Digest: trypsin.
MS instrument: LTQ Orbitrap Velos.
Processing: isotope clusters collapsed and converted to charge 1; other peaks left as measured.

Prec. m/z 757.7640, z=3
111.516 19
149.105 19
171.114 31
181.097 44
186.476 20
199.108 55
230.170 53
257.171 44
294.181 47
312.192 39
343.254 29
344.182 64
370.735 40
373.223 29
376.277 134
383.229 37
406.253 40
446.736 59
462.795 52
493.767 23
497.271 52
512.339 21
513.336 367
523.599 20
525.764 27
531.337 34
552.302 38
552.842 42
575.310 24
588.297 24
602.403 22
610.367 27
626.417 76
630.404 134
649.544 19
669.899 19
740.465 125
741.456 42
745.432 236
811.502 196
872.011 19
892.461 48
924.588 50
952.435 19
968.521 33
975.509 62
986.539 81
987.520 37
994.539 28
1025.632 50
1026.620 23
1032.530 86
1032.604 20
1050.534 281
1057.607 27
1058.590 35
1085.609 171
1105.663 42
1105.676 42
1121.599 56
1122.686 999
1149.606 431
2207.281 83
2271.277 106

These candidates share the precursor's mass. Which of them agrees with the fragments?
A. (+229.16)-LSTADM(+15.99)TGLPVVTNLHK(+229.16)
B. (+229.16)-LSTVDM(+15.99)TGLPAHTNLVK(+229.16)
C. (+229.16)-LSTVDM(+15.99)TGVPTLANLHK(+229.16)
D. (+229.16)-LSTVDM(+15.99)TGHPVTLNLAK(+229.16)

Option: C; peptide: (+229.16)-LSTVDM(+15.99)TGVPTLANLHK(+229.16).

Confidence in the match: 0.99
Peak identities:
1122.686,y8
1149.606,b9
513.336,y2
1050.534,b8
745.432,b5
811.502,y5
1085.609,b9-CH4SO
630.404,b4
376.277,y1
740.465,y4
2271.277,parent
1032.530,b8-H2O
986.539,b8-CH4SO
626.417,y3
975.509,b7-H2O
199.108,internal PT
230.170,tag ion
462.795,y6^2
497.271,internal PTLAN
924.588,y6
1025.632,y7
892.461,b6
294.181,internal PTL-H2O
257.171,y2^2
181.097,internal PT-H2O
552.842,y8-H2O^2
1105.663,y8-NH3
406.253,y5^2
370.735,y4^2
312.192,internal PTL
383.229,internal PTLA
531.337,b3
171.114,internal PT-CO
343.254,b1